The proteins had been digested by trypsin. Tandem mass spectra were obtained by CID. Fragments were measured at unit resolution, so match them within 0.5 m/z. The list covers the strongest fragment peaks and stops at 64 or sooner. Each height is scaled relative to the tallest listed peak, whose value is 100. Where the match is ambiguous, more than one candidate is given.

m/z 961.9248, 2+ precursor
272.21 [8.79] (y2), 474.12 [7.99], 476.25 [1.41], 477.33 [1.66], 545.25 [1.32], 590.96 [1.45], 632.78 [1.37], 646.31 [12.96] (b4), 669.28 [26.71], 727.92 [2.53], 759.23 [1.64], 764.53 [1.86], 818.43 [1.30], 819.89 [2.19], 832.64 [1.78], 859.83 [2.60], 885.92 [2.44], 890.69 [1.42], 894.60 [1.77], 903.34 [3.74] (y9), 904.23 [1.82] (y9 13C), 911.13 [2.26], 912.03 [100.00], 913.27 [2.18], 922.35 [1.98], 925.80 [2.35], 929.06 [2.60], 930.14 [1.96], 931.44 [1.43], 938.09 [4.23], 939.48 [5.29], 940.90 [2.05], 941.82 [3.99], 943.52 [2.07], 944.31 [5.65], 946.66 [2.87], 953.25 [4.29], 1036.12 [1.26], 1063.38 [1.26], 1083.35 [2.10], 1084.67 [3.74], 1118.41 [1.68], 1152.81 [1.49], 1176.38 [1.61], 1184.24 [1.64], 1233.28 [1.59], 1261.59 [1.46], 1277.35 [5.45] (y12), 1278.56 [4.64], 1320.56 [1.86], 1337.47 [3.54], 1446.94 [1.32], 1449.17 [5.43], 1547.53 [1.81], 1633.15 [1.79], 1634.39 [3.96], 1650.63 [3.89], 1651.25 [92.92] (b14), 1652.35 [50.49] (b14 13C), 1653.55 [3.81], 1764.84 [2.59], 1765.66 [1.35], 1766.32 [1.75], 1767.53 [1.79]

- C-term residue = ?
  Arginine, i.e. R.

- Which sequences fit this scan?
  1. (tmt)-EDGDTIC(cam)SGPGMSDPR, probability 0.99

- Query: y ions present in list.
  y2, y9 and y12.